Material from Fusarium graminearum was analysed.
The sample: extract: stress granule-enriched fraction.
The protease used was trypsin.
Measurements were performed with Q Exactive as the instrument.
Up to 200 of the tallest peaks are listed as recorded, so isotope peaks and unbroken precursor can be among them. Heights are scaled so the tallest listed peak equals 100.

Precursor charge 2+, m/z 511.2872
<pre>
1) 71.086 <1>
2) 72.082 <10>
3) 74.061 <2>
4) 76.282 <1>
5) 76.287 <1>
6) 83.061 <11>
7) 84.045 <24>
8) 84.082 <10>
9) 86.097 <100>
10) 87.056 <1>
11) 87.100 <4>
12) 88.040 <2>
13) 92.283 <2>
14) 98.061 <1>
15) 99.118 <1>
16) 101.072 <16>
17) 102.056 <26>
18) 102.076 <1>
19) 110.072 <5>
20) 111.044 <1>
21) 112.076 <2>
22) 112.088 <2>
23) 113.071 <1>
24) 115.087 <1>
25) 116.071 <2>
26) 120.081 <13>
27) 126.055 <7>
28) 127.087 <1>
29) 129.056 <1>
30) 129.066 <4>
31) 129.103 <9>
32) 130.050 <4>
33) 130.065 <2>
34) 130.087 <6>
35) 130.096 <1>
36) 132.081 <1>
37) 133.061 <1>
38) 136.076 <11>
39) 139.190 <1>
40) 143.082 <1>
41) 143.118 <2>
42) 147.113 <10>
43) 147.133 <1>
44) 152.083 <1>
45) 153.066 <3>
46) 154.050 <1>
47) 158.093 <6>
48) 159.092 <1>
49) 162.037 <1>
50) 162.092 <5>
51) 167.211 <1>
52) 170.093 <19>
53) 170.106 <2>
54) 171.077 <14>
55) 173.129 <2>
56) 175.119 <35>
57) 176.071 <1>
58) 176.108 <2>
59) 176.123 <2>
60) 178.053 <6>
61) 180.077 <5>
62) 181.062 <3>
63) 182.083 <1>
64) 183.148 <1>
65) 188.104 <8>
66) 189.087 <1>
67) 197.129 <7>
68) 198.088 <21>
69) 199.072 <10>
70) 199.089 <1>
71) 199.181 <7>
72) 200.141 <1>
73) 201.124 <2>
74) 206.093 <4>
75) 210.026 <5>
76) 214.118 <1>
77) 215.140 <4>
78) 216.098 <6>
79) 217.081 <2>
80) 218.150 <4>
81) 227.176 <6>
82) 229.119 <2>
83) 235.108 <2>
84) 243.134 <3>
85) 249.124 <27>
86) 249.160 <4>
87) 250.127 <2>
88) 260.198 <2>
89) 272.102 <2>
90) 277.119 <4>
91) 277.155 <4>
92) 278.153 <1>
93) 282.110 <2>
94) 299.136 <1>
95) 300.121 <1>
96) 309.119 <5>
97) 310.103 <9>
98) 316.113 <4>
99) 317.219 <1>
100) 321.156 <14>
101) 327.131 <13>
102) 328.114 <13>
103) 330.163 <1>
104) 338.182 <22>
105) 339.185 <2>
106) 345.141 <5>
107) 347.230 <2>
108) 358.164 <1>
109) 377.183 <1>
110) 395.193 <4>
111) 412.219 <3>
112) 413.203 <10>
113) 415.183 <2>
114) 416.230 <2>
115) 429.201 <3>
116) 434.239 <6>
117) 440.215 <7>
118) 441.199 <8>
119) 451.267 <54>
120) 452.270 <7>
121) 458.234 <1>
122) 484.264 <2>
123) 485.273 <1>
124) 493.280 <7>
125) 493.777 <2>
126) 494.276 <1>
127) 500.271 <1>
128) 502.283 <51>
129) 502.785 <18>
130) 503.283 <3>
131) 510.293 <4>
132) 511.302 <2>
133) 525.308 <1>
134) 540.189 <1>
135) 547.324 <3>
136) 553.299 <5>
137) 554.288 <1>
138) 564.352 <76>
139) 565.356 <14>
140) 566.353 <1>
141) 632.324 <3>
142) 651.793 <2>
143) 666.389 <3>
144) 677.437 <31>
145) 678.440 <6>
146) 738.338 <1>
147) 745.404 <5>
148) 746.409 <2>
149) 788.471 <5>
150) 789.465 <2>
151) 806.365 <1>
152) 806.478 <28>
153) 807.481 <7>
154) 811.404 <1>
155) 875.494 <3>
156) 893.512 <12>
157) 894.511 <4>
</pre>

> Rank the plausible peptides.
QSEIILYR 99%

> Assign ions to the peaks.
175.119 → y1+
338.182 → y2+
451.267 → y3+
564.352 → y4+
677.437 → y5+
806.478 → y6+
893.512 → y7+
216.098 → b2+
345.141 → b3+
158.093 → y1-NH3+
321.156 → y2-NH3+
434.239 → y3-NH3+
547.324 → y4-NH3+
788.471 → y6-H2O+
875.494 → y7-H2O+
198.088 → b2-H2O+
199.072 → b2-NH3+
327.131 → b3-H2O+
328.114 → b3-NH3+
440.215 → b4-H2O+
441.199 → b4-NH3+
553.299 → b5-H2O+
554.288 → b5-NH3+
666.389 → b6-H2O+
101.072 → a1+
188.104 → a2+
502.283 → precursor-H2O++
189.087 → internal SE-CO
199.181 → internal II-CO
215.140 → internal EI-CO
217.081 → internal SE
227.176 → internal II
243.134 → internal EI
249.160 → internal LY-CO
277.155 → internal LY
84.045 → Imm-E-H2O
86.097 → Imm-L/I
102.056 → Imm-E
112.088 → Imm-R-NH3
136.076 → Imm-Y
87.100 → Imm-L/I iso1
102.076 → a1+ iso1
176.123 → y1+ iso1
199.089 → b2-H2O+ iso1
339.185 → y2+ iso1
452.270 → y3+ iso1
502.785 → precursor-H2O++ iso1
503.283 → precursor-H2O++ iso2
565.356 → y4+ iso1
566.353 → y4+ iso2
678.440 → y5+ iso1
807.481 → y6+ iso1
894.511 → y7+ iso1